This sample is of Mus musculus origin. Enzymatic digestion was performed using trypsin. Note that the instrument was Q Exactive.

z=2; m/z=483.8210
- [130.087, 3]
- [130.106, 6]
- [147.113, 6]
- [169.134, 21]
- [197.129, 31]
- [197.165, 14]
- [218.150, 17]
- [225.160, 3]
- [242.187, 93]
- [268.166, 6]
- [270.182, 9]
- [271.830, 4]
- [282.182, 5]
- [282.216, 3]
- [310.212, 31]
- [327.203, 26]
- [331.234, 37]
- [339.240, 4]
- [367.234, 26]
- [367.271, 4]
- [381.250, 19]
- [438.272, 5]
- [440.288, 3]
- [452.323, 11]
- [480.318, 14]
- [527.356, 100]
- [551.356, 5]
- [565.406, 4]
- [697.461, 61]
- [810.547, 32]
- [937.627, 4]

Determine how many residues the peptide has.
It has 9 residues.

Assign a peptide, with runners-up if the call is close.
(+57.02)-VLGIPVIAK
Conf.: 90%

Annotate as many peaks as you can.
527.356	y5
242.187	a2
697.461	y7
331.234	y3
810.547	y8
197.129	internal PV
310.212	internal IPV
327.203	b3
367.234	internal GIPV
169.134	internal PV-CO
381.250	internal LGIP
218.150	y2
270.182	b2
147.113	y1
268.166	internal GIP
440.288	b4
130.087	y1-NH3

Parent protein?
Titin (Ttn, A2ASS6), residues 26087 to 26095.

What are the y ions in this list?
y1, y2, y3, y5, y7 and y8.

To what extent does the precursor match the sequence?
Error +0.1 ppm vs. calculated m/z 483.8210.